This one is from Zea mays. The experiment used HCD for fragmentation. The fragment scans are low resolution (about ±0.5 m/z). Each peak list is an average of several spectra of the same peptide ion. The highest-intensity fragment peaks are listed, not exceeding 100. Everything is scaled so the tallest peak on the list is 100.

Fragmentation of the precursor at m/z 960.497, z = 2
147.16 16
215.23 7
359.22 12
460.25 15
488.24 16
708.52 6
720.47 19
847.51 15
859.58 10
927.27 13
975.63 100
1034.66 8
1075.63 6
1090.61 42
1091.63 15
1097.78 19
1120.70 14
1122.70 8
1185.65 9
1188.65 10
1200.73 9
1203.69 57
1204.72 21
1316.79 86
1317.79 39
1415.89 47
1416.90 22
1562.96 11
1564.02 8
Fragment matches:
mz,ion
147.16,y(1) +K
720.47,y(6)
975.63,y(8) +VR
1090.61,y(9) +D
1203.69,y(10) +L
1316.79,y(11) +I
1415.89,y(12) +V
708.52,y(12)++
1562.96,y(13) +F
1200.73,b(10)
859.58,y(7)-NH3
1185.65,y(10)-H2O
488.24,b(4)-NH3
1091.63,y(9) 13C
1204.72,y(10) 13C
1317.79,y(11) 13C
1416.90,y(12) 13C
1564.02,y(13) 13C
Assignment: ENNFVILDVRPEAEFK, 99%
PTMs: none
Monoisotopic mass: 1918.9789 Da
Cleavages seen: 8 of 15
Residues the ladder does not order: E1-N3, V9-R10, P11-F15